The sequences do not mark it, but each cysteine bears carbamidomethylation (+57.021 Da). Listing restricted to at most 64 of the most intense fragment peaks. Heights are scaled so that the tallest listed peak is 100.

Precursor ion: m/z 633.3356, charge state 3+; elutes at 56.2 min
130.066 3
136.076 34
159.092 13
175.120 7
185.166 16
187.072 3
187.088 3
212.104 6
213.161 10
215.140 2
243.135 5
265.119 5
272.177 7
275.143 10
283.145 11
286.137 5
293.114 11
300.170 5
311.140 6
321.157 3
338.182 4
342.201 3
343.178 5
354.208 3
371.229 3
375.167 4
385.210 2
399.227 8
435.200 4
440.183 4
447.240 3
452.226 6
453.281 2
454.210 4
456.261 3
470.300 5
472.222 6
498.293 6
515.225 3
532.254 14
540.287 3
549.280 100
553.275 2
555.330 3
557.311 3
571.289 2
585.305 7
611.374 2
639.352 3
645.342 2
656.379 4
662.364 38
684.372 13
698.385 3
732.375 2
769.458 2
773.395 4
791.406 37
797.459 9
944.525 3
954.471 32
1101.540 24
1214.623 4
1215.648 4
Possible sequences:
1. VLEGVWIFYELPNYR [0.99]
Theoretical neutral mass: 1896.9774 Da; Intensity explained: 89%; Backbone bonds with an ion: 13 of 14; From protein: Gamma-crystallin S (CRYGS, P22914); Protein positions: 132-146; Organism: Homo sapiens; Precursor neutral mass: 1896.985 Da; Residues the ladder does not order: V1-L2
Fragment annotation:
136.076  imm Y
159.092  imm W
175.120  y(1)
185.166  a(2)
187.072  internal-EG
212.104  internal-PN
213.161  b(2)
215.140  internal-LE-CO
243.135  internal-LE
265.119  internal-YE-CO
272.177  internal-WI-CO
275.143  y(4)^2+
283.145  internal-FY-CO
293.114  internal-YE
300.170  internal-WI
311.140  internal-FY
321.157  y(2)-NH3
338.182  y(2)
342.201  b(3)
343.178  internal-GVW
371.229  a(4)
375.167  internal-PNY
399.227  b(4)
435.200  y(3)-NH3
440.183  internal-FYE
447.240  internal-WIF
452.226  y(3)
456.261  internal-GVWI
470.300  a(5)
472.222  internal-EGVW
498.293  b(5)
532.254  y(4)-NH3
549.280  y(4)
645.342  y(5)-NH3
656.379  a(6)
662.364  y(5)
684.372  b(6)
769.458  a(7)
773.395  y(6)-H2O
791.406  y(6)
797.459  b(7)
944.525  b(8)
954.471  y(7)
1101.540  y(8)
1214.623  y(9)

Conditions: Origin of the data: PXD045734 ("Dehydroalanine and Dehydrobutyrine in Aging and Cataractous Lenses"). The specimen is from Homo sapiens. Experimental condition: material: lens fiber cells; extract: urea-insoluble fraction; lens region: inner nucleus. Enzyme used for proteolysis: trypsin. Note that the data were acquired on Q Exactive with HCD fragmentation.